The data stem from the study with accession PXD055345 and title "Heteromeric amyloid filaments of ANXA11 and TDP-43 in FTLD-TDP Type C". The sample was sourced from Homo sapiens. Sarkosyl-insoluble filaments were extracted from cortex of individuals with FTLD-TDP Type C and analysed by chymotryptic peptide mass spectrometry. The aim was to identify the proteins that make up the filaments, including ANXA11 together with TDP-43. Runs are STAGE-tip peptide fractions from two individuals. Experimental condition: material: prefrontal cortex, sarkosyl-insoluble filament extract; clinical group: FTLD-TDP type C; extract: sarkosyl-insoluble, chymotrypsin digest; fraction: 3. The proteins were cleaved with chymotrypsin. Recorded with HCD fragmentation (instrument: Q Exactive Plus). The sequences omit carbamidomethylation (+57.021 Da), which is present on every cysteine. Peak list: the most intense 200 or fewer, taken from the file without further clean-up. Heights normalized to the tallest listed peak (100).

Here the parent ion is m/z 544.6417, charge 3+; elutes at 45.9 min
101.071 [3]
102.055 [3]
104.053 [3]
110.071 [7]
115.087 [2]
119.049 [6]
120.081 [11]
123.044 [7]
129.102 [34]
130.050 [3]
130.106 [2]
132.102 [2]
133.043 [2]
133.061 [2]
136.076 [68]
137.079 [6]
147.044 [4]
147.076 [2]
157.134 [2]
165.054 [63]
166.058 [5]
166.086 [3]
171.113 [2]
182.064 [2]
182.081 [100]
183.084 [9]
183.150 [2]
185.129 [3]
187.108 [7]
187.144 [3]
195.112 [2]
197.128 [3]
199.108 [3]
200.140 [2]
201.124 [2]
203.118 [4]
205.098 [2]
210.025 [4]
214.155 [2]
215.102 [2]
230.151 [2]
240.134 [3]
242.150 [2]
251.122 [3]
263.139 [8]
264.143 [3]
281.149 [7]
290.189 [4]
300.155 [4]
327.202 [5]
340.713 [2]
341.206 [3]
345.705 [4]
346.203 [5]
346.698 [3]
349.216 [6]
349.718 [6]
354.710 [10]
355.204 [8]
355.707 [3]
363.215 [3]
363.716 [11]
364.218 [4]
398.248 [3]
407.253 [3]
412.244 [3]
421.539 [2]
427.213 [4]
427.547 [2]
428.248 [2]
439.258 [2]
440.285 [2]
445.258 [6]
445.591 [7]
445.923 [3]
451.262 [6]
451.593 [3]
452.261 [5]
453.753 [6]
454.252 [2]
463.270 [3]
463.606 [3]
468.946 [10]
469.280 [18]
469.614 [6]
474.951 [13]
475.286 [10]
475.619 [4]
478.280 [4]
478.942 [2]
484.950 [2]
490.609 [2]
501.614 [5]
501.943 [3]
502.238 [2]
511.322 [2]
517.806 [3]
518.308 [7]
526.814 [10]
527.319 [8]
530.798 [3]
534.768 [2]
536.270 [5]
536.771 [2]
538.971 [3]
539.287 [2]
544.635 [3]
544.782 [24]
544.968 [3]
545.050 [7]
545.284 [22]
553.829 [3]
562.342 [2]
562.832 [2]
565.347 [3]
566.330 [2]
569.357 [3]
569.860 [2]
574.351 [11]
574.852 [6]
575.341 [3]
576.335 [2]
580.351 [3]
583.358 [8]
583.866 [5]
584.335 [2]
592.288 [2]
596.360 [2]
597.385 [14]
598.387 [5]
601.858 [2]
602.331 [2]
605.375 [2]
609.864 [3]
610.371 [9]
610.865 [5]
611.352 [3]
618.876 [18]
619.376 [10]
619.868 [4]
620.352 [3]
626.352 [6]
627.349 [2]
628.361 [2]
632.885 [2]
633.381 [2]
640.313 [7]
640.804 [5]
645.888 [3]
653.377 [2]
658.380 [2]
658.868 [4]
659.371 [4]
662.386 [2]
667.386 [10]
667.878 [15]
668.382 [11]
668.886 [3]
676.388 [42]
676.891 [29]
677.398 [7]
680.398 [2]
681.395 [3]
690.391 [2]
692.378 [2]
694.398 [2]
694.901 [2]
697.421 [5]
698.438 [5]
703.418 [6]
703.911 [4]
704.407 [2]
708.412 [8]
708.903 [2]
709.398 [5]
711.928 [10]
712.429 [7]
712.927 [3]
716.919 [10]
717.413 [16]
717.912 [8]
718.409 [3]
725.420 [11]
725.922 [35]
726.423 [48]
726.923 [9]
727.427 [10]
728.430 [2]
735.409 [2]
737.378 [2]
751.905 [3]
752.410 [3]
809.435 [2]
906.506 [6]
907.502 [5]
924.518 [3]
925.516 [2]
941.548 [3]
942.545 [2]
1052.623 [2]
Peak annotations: 182.08 = y1 | 281.15 = y2 | 809.44 = y7 | 906.51 = y8 | 453.75 = y8(2+) | 242.15 = b2 | 398.25 = b3 | 469.28 = b4 | 597.39 = b5 | 726.42 = b6 | 363.72 = b6(2+) | 412.24 = b7(2+) | 924.52 = b8 | 1052.62 = b9 | 526.81 = b9(2+) | 583.36 = b10(2+) | 618.88 = b11(2+) | 676.39 = b12(2+) | 725.92 = b13(2+) | 263.14 = y2-H2O | 690.39 = y6-H2O | 580.35 = b5-NH3 | 290.19 = b5-H2O(2+) | 708.41 = b6-H2O | 709.40 = b6-NH3 | 354.71 = b6-H2O(2+) | 355.20 = b6-NH3(2+) | 517.81 = b9-H2O(2+) | 518.31 = b9-NH3(2+) | 574.35 = b10-H2O(2+) | 609.86 = b11-H2O(2+) | 610.37 = b11-NH3(2+) | 667.39 = b12-H2O(2+) | 667.88 = b12-NH3(2+) | 716.92 = b13-H2O(2+) | 717.41 = b13-NH3(2+) | 101.07 = a1 | 214.16 = a2 | 538.97 = p-NH3(3+) | 157.13 = int. LA-CO | 171.11 = int. PT-CO | 185.13 = int. LA | 187.11 = int. DV-CO | 199.11 = int. PT | 200.14 = int. AK | 215.10 = int. DV | 230.15 = int. TK | 300.16 = int. LAD | 327.20 = int. PTK | 428.25 = int. KLAD | 440.29 = int. PTKL | 511.32 = int. PTKLA | 626.35 = int. PTKLAD | 102.06 = imm(E) | 136.08 = imm(Y) | 137.08 = imm(Y) M+1 | 183.08 = y1 M+1 | 264.14 = y2-H2O M+1 | 355.71 = b6-NH3(2+) M+1 | 364.22 = b6(2+) M+1 | 454.25 = y8(2+) M+1 | 527.32 = b9(2+) M+1 | 574.85 = b10-H2O(2+) M+1 | 583.87 = b10(2+) M+1 | 598.39 = b5 M+1 | 619.38 = b11(2+) M+1 | 668.38 = b12-NH3(2+) M+1 | 668.89 = b12-NH3(2+) M+2 | 676.89 = b12(2+) M+1 | 677.40 = b12(2+) M+2 | 717.91 = b13-NH3(2+) M+1 | 718.41 = b13-NH3(2+) M+2 | 727.43 = b6 M+1 | 728.43 = b6 M+2 | 907.50 = y8 M+1 | 925.52 = b8 M+1
Matches:
1) QLRAKEPTKLADVY (confident, 99%)
Elemental formula: C73H122N20O22 | Monoisotopic mass: 1630.9043 Da | Specificity: one end was not made by the enzyme